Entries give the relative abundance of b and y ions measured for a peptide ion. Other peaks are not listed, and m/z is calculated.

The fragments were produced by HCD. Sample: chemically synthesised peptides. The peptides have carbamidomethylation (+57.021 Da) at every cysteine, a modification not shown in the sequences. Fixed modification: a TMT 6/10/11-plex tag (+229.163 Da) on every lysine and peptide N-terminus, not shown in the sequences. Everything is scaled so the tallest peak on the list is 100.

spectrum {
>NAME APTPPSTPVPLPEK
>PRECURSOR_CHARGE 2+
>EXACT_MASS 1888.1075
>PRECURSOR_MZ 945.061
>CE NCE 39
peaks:
    moz: 602.371 y: 100 id: y3
    moz: 812.508 y: 69 id: y5
    moz: 301.207 y: 58 id: b1
    moz: 499.308 y: 39 id: b3
    moz: 376.276 y: 34 id: y1
    moz: 695.911 y: 26 id: y11++
    moz: 1008.629 y: 14 id: y7
    moz: 398.260 y: 11 id: b2
    moz: 881.493 y: 9 id: b7
    moz: 1077.614 y: 6 id: b9
    moz: 715.455 y: 5 id: y4
    moz: 780.445 y: 5 id: b6
    moz: 505.318 y: 4 id: y2
    moz: 1390.814 y: 4 id: y11
    moz: 911.576 y: 3 id: y6
    moz: 1109.677 y: 2 id: y8
    moz: 1293.762 y: 2 id: y10
    moz: 647.384 y: 1 id: y10++
    moz: 1196.709 y: 1 id: y9
}

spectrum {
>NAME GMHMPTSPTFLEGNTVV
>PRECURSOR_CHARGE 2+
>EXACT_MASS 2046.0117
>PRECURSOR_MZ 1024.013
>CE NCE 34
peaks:
    moz: 686.332 y: 100 id: b4
    moz: 555.291 y: 51 id: b3
    moz: 658.820 y: 51 id: b10++
    moz: 779.883 y: 46 id: b12++
    moz: 715.362 y: 42 id: b11++
    moz: 585.286 y: 28 id: b9++
    moz: 971.464 y: 28 id: b7
    moz: 865.416 y: 24 id: b14++
    moz: 808.394 y: 21 id: b13++
    moz: 884.432 y: 15 id: b6
    moz: 915.939 y: 13 id: b15++
    moz: 1316.633 y: 12 id: b10
    moz: 418.232 y: 10 id: b2
    moz: 1429.717 y: 9 id: b11
    moz: 1169.564 y: 7 id: b9
    moz: 1558.760 y: 7 id: b12
    moz: 783.384 y: 4 id: b5
    moz: 217.155 y: 3 id: y2
    moz: 1615.781 y: 3 id: b13
    moz: 287.192 y: 2 id: b1
    moz: 534.762 y: 2 id: b8++
    moz: 731.393 y: 2 id: y7
    moz: 1361.695 y: 2 id: y13
    moz: 618.309 y: 1 id: y6
    moz: 965.474 y: 1 id: b16++
    moz: 1076.562 y: 1 id: y10
}

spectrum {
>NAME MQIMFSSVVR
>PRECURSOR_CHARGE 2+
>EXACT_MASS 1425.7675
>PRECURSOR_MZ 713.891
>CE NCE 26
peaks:
    moz: 1066.571 y: 100 id: y9
    moz: 175.119 y: 79 id: y1
    moz: 1252.663 y: 79 id: b9
    moz: 361.211 y: 75 id: b1
    moz: 825.429 y: 66 id: y7
    moz: 489.269 y: 56 id: b2
    moz: 602.353 y: 48 id: b3
    moz: 733.394 y: 45 id: b4
    moz: 1153.595 y: 42 id: b8
    moz: 938.513 y: 40 id: y8
    moz: 1054.526 y: 35 id: b7
    moz: 694.388 y: 30 id: y6
    moz: 880.462 y: 21 id: b5
    moz: 967.494 y: 15 id: b6
}

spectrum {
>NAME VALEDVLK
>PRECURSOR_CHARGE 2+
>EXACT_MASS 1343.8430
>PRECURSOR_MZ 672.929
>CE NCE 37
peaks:
    moz: 757.429 y: 100 id: b5
    moz: 329.239 y: 69 id: b1
    moz: 1016.619 y: 65 id: y7
    moz: 376.276 y: 64 id: y1
    moz: 588.428 y: 61 id: y3
    moz: 400.276 y: 57 id: b2
    moz: 856.498 y: 43 id: b6
    moz: 489.360 y: 39 id: y2
    moz: 832.498 y: 33 id: y5
    moz: 513.360 y: 31 id: b3
    moz: 703.455 y: 31 id: y4
    moz: 945.582 y: 31 id: y6
    moz: 642.402 y: 28 id: b4
    moz: 969.582 y: 28 id: b7
}